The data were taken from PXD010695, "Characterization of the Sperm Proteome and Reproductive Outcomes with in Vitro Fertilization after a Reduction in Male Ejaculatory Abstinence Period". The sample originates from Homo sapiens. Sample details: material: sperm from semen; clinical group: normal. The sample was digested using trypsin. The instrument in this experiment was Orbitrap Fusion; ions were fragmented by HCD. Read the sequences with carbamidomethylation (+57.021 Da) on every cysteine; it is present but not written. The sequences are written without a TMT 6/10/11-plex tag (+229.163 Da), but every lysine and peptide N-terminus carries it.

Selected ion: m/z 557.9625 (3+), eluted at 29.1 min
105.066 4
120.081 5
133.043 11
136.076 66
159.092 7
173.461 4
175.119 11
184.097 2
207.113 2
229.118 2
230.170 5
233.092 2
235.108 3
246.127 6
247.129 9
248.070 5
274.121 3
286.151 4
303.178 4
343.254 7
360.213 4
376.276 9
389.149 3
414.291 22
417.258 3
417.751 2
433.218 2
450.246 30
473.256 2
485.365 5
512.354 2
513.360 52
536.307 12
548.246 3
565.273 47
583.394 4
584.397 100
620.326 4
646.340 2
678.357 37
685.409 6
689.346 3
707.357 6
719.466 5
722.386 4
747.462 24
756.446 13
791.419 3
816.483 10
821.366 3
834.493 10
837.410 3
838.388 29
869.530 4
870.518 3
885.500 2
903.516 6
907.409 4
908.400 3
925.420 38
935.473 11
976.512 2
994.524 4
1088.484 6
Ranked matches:
  LAVAYSCLDFQR	99%
Modified residues: only the fixed ones | Chemical formula: C72[13C]4H119N18[15N]O21S | Precursor mass error: +0.2 ppm | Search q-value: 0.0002 | Protein: Dynein axonemal intermediate chain 2 (DNAI2, Q9GZS0) | Residues the ladder does not order: none
Assigned peaks: 120.08 is imm F | 133.04 is imm C(cam) | 136.08 is imm Y | 175.12 is y1 | 207.11 is int(AY-CO) | 229.12 is int(LD) | 230.17 is cleaved tag | 235.11 is int(AY) | 246.13 is int(CL-CO) | 248.07 is int(SC) | 274.12 is int(CL) | 286.15 is y2-NH3 | 303.18 is y2 | 343.25 is b1 | 389.15 is int(CLD) | 414.29 is b2 | 433.22 is y3-NH3 | 450.25 is y3 | 485.37 is a3 | 513.36 is b3 | 548.25 is y4-NH3 | 565.27 is y4 | 584.40 is b4 | 678.36 is y5 | 719.47 is a5 | 747.46 is b5 | 816.48 is b6-H2O | 821.37 is y6-NH3 | 834.49 is b6 | 838.39 is y6 | 907.41 is y7-H2O | 908.40 is y7-NH3 | 925.42 is y7 | 976.51 is b7-H2O | 994.52 is b7 | 1088.48 is y8